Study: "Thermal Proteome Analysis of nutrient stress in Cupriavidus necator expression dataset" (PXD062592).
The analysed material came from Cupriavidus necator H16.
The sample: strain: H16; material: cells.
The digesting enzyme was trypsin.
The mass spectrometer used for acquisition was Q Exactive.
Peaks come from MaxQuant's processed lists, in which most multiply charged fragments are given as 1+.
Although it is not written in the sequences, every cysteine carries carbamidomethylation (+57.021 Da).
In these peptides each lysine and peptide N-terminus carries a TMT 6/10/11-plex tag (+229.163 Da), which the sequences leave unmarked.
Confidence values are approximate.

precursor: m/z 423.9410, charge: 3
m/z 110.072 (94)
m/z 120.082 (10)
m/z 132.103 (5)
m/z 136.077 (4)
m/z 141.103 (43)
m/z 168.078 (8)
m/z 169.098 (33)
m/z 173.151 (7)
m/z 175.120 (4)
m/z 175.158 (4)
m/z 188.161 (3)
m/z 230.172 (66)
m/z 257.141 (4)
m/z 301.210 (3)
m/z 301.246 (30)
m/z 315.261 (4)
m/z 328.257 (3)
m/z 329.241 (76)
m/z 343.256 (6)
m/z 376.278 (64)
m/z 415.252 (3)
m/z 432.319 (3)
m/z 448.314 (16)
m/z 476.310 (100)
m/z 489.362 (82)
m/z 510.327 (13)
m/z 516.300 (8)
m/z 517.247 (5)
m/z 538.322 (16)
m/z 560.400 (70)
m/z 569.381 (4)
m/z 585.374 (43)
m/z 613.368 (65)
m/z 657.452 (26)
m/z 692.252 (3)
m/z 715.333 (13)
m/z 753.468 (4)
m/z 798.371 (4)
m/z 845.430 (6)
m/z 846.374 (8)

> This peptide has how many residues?
It contains 7 residues.

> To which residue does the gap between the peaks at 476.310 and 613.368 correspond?
Between the peaks lies a gap of 137.058, matching histidine (H), for which the residue mass is 137.059.

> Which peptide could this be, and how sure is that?
* VFHPALK | 99%

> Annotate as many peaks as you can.
476.310 (b2), 110.072 (Imm-H), 489.362 (y2), 329.241 (b1), 560.400 (y3), 230.172 (tag ion), 613.368 (b3), 376.278 (y1), 141.103 (int. PA-CO), 585.374 (a3), 169.098 (int. PA), 301.246 (a1), 657.452 (y4), 448.314 (a2), 120.082 (Imm-F)

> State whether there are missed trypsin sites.
The peptide contains none.

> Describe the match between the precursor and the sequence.
The mass error is +0.1 ppm, as the calculated m/z is 423.9410.

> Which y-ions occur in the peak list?
y1, y2, y3 and y4.